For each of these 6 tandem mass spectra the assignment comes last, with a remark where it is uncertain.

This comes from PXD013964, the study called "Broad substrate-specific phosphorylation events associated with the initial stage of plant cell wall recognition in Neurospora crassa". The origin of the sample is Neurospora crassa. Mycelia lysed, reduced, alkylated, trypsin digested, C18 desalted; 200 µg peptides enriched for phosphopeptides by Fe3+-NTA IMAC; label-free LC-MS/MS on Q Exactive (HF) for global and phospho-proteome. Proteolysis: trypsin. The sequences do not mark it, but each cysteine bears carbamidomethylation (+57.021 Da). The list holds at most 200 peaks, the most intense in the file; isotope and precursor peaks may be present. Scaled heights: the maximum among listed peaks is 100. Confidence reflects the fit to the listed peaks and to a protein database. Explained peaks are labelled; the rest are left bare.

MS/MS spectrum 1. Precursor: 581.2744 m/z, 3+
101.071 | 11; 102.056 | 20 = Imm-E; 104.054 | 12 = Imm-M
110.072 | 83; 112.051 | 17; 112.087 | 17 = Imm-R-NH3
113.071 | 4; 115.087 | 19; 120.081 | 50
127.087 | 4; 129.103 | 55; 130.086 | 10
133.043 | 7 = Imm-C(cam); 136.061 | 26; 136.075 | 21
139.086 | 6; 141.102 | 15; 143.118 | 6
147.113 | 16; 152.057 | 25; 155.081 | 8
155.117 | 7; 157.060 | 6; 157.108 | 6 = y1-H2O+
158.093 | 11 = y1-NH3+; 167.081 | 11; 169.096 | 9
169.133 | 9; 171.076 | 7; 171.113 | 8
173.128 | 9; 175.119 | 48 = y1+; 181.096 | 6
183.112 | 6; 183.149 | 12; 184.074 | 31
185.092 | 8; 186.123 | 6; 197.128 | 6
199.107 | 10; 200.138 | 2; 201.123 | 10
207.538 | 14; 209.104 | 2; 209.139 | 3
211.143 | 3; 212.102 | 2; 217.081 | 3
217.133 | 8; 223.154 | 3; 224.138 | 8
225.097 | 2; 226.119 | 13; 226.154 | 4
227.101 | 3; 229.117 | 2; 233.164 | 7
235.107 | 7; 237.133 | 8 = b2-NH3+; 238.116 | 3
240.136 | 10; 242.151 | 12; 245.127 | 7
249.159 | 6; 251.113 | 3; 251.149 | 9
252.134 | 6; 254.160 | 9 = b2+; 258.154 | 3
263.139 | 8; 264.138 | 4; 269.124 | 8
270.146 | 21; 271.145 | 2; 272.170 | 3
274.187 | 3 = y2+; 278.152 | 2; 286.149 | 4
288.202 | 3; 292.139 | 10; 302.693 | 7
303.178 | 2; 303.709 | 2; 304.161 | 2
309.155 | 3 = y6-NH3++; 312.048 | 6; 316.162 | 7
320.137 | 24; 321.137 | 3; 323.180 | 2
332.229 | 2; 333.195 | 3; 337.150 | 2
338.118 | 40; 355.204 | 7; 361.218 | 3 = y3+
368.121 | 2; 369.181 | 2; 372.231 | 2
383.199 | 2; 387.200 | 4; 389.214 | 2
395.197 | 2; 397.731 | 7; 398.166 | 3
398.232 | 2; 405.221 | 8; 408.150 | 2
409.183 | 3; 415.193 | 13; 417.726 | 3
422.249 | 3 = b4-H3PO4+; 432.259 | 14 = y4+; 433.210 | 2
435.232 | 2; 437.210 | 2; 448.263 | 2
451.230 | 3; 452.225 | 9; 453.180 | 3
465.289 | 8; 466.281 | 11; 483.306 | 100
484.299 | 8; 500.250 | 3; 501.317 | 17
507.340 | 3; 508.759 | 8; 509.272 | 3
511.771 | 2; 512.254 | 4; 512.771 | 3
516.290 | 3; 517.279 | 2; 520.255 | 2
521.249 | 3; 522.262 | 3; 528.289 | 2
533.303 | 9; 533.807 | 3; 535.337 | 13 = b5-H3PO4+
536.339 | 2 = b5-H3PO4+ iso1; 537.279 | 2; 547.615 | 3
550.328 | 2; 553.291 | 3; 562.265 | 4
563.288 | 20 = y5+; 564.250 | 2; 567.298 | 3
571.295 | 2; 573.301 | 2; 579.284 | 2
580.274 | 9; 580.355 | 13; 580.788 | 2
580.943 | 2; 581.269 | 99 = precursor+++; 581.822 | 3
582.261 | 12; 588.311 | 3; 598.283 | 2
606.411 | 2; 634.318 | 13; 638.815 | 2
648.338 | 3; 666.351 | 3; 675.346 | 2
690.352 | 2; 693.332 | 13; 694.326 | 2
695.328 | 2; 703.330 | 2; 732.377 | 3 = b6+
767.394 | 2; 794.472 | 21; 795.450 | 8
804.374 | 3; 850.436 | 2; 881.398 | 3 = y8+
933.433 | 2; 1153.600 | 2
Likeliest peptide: RPVS[Phospho]IVESCAMASVR
How sure: moderate
Competing matches: RPVSIVES[Phospho]CAMASVR, very weak
The site of the modification is ambiguous.

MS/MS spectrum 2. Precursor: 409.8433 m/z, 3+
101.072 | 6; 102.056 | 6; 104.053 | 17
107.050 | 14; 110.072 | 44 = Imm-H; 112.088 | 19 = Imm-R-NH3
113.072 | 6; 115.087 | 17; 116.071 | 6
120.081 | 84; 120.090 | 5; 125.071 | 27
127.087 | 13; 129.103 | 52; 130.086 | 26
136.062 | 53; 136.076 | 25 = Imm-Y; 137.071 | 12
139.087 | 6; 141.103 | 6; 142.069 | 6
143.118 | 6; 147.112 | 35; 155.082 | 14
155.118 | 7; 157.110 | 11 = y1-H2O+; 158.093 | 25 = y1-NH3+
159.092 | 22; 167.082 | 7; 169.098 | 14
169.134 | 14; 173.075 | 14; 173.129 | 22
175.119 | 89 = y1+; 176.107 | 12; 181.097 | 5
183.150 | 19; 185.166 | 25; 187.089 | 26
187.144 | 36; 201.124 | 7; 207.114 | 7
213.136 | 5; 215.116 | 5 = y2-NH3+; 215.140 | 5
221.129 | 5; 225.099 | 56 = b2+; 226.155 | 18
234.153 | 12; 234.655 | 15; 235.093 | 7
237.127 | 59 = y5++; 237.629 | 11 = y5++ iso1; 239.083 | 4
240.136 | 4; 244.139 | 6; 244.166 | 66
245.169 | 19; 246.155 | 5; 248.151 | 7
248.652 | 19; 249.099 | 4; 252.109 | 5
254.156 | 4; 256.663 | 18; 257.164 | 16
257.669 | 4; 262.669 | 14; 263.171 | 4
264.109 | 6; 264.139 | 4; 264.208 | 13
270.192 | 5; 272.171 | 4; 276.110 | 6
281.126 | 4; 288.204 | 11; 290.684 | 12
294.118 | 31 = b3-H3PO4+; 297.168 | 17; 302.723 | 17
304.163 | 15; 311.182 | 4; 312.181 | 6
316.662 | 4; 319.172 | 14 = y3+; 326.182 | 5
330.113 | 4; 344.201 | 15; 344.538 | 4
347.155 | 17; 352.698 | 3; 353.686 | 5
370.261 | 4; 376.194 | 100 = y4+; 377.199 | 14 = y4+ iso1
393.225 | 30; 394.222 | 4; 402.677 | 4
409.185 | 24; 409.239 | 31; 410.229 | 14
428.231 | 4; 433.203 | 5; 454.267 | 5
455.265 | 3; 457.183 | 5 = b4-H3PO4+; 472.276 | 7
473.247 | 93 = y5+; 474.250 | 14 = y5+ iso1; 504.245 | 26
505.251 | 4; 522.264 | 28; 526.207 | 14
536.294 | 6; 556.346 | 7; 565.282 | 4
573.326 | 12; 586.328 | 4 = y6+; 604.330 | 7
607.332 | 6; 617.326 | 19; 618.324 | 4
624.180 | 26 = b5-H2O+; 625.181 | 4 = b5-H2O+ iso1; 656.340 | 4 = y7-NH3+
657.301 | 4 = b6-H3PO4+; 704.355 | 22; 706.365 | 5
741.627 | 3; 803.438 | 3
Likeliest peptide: SHS[Phospho]YSLPGSGR
How sure: moderate
Competing matches: SHSYS[Phospho]LPGSGR, very weak
The site of the modification is ambiguous.

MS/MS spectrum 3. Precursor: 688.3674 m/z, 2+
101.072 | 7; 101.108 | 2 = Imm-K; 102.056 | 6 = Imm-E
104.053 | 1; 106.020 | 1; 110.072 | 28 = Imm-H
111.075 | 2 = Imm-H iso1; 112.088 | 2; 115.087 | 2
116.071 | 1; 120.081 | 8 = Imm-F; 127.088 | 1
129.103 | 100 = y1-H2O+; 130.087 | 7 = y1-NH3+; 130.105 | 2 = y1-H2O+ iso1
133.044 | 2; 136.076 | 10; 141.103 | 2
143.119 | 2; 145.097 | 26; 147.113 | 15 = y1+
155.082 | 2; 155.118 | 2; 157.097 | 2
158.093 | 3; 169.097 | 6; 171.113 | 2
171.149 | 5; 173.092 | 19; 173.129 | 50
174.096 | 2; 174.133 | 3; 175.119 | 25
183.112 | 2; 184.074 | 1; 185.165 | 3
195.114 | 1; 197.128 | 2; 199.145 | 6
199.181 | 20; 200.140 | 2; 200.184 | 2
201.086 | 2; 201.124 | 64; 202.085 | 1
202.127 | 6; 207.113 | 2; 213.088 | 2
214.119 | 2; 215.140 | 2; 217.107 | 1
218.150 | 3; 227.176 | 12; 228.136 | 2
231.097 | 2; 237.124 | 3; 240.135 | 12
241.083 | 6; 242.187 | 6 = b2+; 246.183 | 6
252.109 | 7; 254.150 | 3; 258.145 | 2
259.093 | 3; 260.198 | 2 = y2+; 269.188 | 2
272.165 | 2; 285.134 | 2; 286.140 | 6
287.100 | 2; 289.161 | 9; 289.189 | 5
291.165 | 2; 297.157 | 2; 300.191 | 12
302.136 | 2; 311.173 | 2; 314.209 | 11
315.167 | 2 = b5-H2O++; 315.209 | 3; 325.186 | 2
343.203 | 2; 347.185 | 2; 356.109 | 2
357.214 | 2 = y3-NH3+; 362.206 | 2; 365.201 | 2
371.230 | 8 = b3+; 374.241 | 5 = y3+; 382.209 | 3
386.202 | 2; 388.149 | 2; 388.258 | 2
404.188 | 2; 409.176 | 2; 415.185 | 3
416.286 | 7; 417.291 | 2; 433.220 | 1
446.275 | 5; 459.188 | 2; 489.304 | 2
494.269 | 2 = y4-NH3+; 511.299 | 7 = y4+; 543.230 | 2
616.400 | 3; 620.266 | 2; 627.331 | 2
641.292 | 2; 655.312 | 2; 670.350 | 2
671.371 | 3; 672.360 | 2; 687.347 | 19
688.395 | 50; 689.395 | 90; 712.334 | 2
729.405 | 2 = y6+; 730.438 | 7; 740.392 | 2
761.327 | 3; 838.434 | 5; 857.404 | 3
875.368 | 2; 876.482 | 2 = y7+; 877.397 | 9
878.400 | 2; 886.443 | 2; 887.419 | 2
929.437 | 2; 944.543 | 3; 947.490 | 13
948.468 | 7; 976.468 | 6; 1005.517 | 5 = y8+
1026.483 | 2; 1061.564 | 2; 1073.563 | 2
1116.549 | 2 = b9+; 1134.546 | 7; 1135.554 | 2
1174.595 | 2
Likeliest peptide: IKEEFAFHNLK
How sure: strong
Modified residues: none
Formula: C65H98N16O17
Bonds covered: 8 of 10
Order taken from the database: I1-K2, A6-F7

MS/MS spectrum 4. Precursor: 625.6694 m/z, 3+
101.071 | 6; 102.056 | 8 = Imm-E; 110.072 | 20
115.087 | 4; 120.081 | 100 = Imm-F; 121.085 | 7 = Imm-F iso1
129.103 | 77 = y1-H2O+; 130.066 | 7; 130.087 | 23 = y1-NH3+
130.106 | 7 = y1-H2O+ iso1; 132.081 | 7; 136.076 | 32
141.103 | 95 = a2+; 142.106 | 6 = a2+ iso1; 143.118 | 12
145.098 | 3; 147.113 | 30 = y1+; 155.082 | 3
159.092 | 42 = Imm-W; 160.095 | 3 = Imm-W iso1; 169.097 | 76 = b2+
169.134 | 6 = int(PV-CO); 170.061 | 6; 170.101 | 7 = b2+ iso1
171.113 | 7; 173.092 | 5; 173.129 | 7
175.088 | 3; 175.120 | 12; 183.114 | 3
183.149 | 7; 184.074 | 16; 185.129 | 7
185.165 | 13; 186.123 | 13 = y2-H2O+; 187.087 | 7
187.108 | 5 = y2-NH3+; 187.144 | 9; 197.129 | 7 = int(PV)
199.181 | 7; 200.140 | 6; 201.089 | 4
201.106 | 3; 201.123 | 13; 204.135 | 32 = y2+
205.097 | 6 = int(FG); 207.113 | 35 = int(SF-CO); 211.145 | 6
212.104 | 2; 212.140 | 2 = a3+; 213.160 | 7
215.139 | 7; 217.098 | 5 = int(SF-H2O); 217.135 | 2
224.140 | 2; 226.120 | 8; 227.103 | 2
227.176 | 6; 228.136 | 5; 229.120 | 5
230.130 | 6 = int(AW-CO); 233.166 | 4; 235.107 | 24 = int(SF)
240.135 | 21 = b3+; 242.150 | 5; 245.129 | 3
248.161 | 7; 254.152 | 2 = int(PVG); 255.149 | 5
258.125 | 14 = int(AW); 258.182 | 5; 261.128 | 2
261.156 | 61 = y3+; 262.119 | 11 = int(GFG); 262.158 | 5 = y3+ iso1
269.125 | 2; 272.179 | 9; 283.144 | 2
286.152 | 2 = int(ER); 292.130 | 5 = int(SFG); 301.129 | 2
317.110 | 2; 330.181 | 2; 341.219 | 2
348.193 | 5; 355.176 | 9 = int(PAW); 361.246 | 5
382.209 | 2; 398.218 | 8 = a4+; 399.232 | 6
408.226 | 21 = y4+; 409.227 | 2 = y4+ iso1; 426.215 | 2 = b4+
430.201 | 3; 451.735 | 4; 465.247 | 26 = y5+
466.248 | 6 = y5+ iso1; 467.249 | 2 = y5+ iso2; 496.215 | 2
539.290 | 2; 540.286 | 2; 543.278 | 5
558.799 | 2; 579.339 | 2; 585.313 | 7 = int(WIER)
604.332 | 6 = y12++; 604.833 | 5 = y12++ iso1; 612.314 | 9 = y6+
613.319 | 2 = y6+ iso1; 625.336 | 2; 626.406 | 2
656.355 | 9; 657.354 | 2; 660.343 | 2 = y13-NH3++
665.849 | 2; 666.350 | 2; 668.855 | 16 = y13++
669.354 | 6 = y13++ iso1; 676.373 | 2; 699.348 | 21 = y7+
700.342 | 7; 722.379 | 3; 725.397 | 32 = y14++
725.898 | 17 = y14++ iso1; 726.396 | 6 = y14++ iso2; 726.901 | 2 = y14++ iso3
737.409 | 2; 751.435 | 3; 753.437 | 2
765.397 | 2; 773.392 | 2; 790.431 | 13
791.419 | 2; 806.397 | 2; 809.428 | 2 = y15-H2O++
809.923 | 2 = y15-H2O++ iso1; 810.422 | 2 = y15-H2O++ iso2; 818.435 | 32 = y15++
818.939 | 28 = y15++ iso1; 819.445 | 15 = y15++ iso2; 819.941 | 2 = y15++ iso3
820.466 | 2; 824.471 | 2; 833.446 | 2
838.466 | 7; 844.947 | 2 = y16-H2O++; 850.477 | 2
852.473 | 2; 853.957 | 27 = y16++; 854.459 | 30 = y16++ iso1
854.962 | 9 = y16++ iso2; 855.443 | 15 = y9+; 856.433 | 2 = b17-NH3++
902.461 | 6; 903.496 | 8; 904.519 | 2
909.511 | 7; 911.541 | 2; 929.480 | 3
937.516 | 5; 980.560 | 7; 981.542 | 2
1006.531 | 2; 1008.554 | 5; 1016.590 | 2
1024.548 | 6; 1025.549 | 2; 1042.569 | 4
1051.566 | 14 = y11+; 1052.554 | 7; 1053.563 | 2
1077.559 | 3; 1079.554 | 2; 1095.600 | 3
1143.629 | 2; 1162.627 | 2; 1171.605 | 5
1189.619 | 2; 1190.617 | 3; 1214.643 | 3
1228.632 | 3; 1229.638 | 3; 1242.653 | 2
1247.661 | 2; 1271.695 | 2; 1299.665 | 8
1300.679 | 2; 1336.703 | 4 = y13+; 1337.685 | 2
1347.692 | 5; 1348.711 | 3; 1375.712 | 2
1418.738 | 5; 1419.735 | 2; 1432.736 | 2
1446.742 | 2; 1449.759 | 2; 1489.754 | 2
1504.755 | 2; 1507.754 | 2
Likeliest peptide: APAWIERPVGVSFGFGGK
How sure: very strong
Modified residues: none
Formula: C89H131N23O22
Bonds covered: 14 of 17
Order taken from the database: A1-P2, P8-V9, G10-V11

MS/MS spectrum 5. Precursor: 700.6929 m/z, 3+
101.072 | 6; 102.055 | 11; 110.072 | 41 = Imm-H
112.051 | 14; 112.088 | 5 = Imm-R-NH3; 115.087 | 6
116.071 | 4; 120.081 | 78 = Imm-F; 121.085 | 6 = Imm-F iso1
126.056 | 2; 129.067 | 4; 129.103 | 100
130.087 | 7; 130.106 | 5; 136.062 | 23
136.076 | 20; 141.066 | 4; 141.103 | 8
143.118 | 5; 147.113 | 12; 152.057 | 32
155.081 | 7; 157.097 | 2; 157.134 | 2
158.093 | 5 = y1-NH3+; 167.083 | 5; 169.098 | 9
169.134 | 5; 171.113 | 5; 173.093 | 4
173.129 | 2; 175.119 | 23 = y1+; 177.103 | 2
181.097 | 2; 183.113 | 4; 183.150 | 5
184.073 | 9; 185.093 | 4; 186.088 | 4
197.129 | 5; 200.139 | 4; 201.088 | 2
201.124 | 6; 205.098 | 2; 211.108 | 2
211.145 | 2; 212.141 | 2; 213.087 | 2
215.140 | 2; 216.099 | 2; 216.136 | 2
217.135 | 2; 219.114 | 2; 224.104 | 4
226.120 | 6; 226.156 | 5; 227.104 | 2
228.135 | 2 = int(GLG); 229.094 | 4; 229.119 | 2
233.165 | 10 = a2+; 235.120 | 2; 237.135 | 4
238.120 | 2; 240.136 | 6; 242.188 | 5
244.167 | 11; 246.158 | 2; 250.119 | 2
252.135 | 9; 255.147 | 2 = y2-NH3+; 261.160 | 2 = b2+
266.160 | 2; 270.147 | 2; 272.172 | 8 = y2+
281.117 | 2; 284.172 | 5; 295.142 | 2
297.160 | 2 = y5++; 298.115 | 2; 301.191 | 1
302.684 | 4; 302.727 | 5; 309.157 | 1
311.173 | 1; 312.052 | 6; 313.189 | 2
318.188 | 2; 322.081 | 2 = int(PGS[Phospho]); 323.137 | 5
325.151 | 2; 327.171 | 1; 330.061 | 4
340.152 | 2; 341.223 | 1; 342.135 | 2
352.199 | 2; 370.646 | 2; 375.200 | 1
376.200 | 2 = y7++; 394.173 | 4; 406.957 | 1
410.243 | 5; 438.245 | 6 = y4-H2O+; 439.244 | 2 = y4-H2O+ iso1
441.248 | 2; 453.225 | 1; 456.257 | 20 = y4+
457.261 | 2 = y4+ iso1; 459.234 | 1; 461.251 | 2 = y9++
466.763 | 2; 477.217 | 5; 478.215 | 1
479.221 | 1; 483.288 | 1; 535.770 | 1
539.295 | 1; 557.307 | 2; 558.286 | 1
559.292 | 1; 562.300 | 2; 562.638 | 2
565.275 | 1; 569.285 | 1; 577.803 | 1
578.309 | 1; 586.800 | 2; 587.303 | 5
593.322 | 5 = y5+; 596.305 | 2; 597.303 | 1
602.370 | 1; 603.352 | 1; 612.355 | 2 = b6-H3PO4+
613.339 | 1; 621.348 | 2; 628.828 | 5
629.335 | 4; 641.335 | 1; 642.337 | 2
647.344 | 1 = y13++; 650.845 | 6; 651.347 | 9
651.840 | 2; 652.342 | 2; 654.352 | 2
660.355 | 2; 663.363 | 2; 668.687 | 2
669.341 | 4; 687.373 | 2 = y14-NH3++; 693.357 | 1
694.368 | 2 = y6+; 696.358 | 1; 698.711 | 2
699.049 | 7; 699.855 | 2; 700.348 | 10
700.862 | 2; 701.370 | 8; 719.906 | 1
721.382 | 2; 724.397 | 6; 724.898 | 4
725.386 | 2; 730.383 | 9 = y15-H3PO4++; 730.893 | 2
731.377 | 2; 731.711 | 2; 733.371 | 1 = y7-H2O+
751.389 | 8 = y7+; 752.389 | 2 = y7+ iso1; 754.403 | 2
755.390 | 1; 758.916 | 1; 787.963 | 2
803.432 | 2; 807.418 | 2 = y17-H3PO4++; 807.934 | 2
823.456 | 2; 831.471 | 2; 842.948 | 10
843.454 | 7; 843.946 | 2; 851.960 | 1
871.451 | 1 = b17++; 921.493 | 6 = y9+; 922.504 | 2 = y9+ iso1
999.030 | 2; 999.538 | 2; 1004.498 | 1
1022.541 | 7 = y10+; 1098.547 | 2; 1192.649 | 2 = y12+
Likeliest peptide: FLKPGS[Phospho]PTGLTGLGTHPSPR
How sure: moderate
Competing matches: FLKPGSPT[Phospho]GLTGLGTHPSPR, very weak
The site of the modification is ambiguous.

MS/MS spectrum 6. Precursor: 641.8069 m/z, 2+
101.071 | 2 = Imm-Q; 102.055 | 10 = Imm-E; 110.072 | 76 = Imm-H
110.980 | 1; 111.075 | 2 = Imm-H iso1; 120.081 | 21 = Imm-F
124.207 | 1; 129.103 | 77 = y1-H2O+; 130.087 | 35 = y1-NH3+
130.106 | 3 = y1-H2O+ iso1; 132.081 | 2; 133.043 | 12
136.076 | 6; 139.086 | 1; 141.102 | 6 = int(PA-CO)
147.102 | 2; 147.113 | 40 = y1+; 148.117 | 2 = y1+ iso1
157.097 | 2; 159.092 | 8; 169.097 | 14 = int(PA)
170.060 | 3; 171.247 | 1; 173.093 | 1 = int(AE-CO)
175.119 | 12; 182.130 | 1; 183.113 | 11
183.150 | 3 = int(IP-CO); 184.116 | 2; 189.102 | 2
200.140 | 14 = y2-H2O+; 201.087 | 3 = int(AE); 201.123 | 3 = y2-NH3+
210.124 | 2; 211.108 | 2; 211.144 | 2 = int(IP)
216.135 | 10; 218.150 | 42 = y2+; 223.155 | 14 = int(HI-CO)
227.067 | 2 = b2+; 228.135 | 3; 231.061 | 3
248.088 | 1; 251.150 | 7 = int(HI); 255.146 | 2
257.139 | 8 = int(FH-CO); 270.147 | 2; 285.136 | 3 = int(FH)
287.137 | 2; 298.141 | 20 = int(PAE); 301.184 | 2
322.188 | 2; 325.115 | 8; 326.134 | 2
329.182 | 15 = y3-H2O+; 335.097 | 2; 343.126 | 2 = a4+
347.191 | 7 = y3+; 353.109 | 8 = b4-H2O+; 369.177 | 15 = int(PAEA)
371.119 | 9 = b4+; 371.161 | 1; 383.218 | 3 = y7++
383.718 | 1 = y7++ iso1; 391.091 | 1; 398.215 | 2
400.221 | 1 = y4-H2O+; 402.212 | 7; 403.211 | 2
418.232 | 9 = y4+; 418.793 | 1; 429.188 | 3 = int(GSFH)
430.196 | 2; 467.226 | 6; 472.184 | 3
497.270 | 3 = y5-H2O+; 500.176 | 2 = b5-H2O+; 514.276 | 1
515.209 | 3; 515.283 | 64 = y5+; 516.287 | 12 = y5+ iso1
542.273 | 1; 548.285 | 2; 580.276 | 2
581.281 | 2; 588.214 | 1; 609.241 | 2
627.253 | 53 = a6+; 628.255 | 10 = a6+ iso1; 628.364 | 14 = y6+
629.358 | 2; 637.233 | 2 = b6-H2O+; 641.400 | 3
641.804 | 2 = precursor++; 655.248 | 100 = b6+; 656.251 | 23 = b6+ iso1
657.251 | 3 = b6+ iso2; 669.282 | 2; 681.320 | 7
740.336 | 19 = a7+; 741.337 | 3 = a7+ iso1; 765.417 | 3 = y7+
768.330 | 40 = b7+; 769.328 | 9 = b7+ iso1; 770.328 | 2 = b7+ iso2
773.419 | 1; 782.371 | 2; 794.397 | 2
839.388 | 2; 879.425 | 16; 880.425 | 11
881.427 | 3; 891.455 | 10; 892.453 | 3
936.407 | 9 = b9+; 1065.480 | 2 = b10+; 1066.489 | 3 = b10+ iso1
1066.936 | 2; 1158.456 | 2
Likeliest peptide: [Gln->pyro-Glu]-QDGSFHIPAEAK
How sure: very strong
Modified residues: cyclisation to pyroglutamate on the N-terminus
Formula: C57H83N15O19
Bonds covered: 9 of 11
Order taken from the database: Q1-D2, G3-S4